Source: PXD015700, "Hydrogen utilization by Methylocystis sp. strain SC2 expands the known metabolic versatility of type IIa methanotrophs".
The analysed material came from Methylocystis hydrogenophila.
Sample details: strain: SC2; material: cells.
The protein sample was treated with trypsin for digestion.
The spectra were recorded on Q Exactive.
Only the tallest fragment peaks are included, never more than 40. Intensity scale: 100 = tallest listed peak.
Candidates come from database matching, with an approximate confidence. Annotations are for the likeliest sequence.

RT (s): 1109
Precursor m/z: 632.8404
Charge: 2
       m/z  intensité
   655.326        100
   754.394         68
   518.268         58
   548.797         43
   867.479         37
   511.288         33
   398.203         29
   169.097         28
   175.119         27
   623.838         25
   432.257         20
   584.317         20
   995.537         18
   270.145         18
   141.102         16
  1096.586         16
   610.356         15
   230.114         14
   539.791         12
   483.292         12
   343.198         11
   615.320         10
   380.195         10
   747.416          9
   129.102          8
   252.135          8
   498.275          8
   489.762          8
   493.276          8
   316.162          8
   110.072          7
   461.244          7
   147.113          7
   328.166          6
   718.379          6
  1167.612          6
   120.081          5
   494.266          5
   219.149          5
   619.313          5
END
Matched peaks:
* 175.119 = y1
* 461.244 = y4
* 518.268 = y5
* 655.326 = y6
* 328.166 = y6²⁺
* 754.394 = y7
* 867.479 = y8
* 995.537 = y9
* 498.275 = y9²⁺
* 1096.586 = y10
* 548.797 = y10²⁺
* 1167.612 = y11
* 584.317 = y11²⁺
* 169.097 = b2
* 270.145 = b3
* 398.203 = b4
* 511.288 = b5
* 610.356 = b6
* 747.416 = b7
* 489.762 = y9-NH3²⁺
* 539.791 = y10-H2O²⁺
* 252.135 = b3-H2O
* 380.195 = b4-H2O
* 493.276 = b5-H2O
* 494.266 = b5-NH3
* 141.102 = a2
* 483.292 = a5
* 623.838 = precursor-H2O²⁺
* 230.114 = int TQ
* 343.198 = int TQL
* 110.072 = H immonium
Proposed peptide: PATQLVHGGTQR
ID confidence: 99%
PTMs: none | Chemical formula: C53H89N19O17 | Theoretical neutral mass: 1263.6684 Da | Explained intensity: 90% | Backbone bonds with an ion: 9 of 11 | Residues whose order the peaks leave open: G9-Q11